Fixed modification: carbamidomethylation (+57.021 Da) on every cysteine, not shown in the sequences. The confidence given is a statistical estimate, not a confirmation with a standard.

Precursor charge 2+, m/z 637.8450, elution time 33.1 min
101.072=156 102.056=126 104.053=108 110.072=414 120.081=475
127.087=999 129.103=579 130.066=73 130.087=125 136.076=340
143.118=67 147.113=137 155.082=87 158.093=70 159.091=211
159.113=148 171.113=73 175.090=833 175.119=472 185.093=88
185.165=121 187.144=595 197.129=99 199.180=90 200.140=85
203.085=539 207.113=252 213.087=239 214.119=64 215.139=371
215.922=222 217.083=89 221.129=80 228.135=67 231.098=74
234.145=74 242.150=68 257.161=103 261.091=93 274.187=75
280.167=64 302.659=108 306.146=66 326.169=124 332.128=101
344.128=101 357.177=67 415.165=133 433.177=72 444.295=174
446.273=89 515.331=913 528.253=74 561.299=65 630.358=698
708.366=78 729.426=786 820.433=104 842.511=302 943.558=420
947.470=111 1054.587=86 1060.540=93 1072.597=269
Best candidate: AMETLVDAGLVR (0.99)
Modified residues: none | Elemental formula: C54H95N15O18S | Theoretical neutral mass: 1273.6700 Da | Error: +4.3 ppm | Cleavages seen: 9 of 11 | Source protein: Aldo keto reductase family 1 member B4 (EmuJ_000523800, A0A068XZU8) | Protein positions: 151-162 | Neutral mass: 1273.675 Da
Fragment matches: {"y5": 515.331, "a2": 175.090, "y7": 729.426, "y6": 630.358, "int TL-CO": 187.144, "b2": 203.085, "y1": 175.119, "y9": 943.558, "int TL": 215.139, "y8": 842.511, "y10": 1072.597, "int ET-H2O": 213.087, "y4": 444.295, "b4-H2O": 415.165, "imm. E": 102.056, "imm. M": 104.053, "y2-NH3": 257.161, "b3": 332.128, "int TL-H2O": 197.129, "int ME": 261.091, "y10-H2O": 1054.587, "y2": 274.187, "int ET": 231.098, "b5-H2O": 528.253, "int GL": 171.113, "b4": 433.177, "y1-NH3": 158.093, "int AGL": 242.150, "int GL-CO": 143.118, "int DAGL": 357.177}

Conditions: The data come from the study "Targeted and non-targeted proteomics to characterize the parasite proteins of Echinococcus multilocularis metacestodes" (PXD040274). Sample: Echinococcus multilocularis. Conditions of this sample: material: metacestode vesicle tissue; method: nanoLC C18, Q Exactive, data-dependent label-free. Proteins were digested with trypsin. Fragmented using HCD.